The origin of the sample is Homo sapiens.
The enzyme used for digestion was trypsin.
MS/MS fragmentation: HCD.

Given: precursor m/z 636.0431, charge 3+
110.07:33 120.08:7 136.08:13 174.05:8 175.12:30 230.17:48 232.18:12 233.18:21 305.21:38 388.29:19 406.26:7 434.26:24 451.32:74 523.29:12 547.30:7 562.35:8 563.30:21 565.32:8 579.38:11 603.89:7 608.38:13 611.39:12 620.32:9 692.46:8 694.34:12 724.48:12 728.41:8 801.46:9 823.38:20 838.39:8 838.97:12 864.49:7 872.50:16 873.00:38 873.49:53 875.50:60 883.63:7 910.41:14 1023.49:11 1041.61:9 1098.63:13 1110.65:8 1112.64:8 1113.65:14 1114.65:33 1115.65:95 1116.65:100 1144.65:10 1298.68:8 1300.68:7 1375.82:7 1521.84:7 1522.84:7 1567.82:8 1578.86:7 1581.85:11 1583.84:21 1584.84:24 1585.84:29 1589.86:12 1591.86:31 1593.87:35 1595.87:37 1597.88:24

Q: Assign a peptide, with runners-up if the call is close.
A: (tmtpro)-EEMESLK(tmtpro)K(tmtpro)
How sure: very strong, 99%

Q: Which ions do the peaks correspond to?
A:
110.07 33 ?
120.08 7 ?
136.08 13 ?
174.05 8 ?
175.12 30 ?
230.17 48 ?
232.18 12 ?
233.18 21 ?
305.21 38 cleaved tag
388.29 19 ?
406.26 7 a1
434.26 24 b1
451.32 74 y1
523.29 12 ?
547.30 7 ?
562.35 8 ?
563.30 21 b2
565.32 8 ?
579.38 11 ?
603.89 7 ?
608.38 13 ?
611.39 12 ?
620.32 9 ?
692.46 8 ?
694.34 12 b3
724.48 12 ?
728.41 8 b7++
801.46 9 ?
823.38 20 b4
838.39 8 ?
838.97 12 ?
864.49 7 ?
872.50 16 ?
873.00 38 ?
873.49 53 ?
875.50 60 ?
883.63 7 y2
910.41 14 b5
1023.49 11 b6
1041.61 9 ?
1098.63 13 ?
1110.65 8 ?
1112.64 8 ?
1113.65 14 ?
1114.65 33 ?
1115.65 95 ?
1116.65 100 ?
1144.65 10 ?
1298.68 8 ?
1300.68 7 ?
1375.82 7 ?
1521.84 7 ?
1522.84 7 ?
1567.82 8 ?
1578.86 7 ?
1581.85 11 ?
1583.84 21 ?
1584.84 24 ?
1585.84 29 ?
1589.86 12 ?
1591.86 31 ?
1593.87 35 ?
1595.87 37 ?
1597.88 24 ?

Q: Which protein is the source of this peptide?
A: CTTNBP2 N-terminal-like protein (CTTNBP2NL, Q9P2B4), residues 265 to 272.

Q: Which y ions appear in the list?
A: y1 and y2.

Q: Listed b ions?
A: b1, b2, b3, b4, b5, b6 and b7.